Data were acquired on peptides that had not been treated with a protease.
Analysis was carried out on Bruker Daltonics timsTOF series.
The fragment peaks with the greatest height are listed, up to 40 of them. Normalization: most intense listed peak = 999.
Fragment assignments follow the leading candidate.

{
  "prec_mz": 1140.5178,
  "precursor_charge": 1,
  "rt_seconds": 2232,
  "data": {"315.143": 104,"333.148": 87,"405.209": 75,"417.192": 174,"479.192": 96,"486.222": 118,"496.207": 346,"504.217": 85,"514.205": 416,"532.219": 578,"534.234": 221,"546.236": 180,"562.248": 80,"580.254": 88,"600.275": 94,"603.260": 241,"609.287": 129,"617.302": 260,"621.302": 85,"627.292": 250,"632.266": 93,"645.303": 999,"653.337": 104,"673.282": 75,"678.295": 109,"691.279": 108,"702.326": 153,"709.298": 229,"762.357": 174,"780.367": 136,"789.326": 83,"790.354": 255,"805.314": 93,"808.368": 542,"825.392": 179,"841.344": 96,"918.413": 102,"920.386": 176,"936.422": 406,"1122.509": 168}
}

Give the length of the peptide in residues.
Its length is 9 residues.

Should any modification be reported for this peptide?
No reportable modification.

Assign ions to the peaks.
{"315.143": "y2-H2O", "333.148": "y2", "405.209": "int IYQ", "417.192": "int SSEI", "496.207": "y3", "504.217": "a5", "514.205": "b5-H2O", "532.219": "b5", "609.287": "y4", "617.302": "a6", "627.292": "b6-H2O", "645.303": "b6", "780.367": "a7", "790.354": "b7-H2O", "808.368": "b7", "825.392": "y6", "918.413": "b8-H2O", "936.422": "b8", "1122.509": "precursor-H2O"}

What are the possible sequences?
{"EVSSEIYQW": "99%"}

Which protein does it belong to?
DNA-binding protein SATB1 (SATB1, Q01826), residues 370 to 378.

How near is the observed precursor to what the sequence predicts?
The calculated value is m/z 1140.5208, and the resulting error is -2.6 ppm.

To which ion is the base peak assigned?
The ion b6 gives the peak at m/z 645.303; it corresponds to the first 6 residues (EVSSEI), charge 1+.

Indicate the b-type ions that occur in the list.
b5, b6, b7 and b8.